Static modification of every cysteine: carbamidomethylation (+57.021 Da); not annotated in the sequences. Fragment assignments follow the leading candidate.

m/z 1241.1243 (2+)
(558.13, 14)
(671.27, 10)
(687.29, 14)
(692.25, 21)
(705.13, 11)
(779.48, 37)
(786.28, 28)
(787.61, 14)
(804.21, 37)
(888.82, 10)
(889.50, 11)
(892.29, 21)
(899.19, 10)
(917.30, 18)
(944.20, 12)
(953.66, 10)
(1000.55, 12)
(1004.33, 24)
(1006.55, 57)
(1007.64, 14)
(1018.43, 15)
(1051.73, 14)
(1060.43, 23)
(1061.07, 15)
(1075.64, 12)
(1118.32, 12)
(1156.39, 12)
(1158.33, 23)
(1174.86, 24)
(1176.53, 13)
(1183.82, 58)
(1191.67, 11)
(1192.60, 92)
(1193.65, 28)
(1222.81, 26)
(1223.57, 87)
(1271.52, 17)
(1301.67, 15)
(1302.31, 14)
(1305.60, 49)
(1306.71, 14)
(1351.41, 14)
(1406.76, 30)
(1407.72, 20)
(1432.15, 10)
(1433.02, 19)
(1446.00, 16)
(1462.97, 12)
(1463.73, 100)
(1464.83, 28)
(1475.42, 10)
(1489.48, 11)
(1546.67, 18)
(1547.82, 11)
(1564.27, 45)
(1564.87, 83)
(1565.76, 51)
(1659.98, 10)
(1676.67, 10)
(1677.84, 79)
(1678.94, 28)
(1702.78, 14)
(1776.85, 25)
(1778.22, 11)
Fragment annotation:
558.13: b5-H2O
687.29: b6-H2O
692.25: y6
705.13: b6
779.48: y7
786.28: b7-H2O
804.21: b7
892.29: y8
917.30: b8
953.66: y17++
1000.55: b9-H2O
1004.33: y18++
1006.55: y9
1007.64: y9 iso1
1018.43: b9
1075.64: b10
1118.32: y20++
1176.53: b11
1183.82: y21++
1192.60: y10
1193.65: y10 iso1
1271.52: b12-H2O
1305.60: y11
1306.71: y11 iso1
1406.76: y12
1407.72: y12 iso1
1463.73: y13
1464.83: y13 iso1
1546.67: y14-H2O
1547.82: y14-H2O iso1
1564.87: y14
1565.76: y14 iso1
1677.84: y15
1678.94: y15 iso1
1702.78: b15
1776.85: y16
Candidate: DMDLTEVITGTLWNLSSHDSIK(+6)
Probability correct: 0.99
Mods: a heavy SILAC label on K22; Chemical formula: C101[13C]6H171N27O38S; Error: +5.6 ppm; Matched intensity: 69%; Bond coverage: 15 of 21; Observed mass: 2480.234 Da; Order taken from the database: D3-L4, S17-K22

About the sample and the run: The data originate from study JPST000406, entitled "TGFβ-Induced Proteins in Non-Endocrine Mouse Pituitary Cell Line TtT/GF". Sample species: Mus musculus. Experimental condition: strain: TtT/GF; material: cultured cells; silac mix: vehicle (light) and SB431542 TGFβ receptor I inhibitor (heavy); fraction: fraction 2. Digestion was done with trypsin. Instrument used: LTQ Orbitrap. Fragment masses are of low resolution, good to about 0.5 m/z.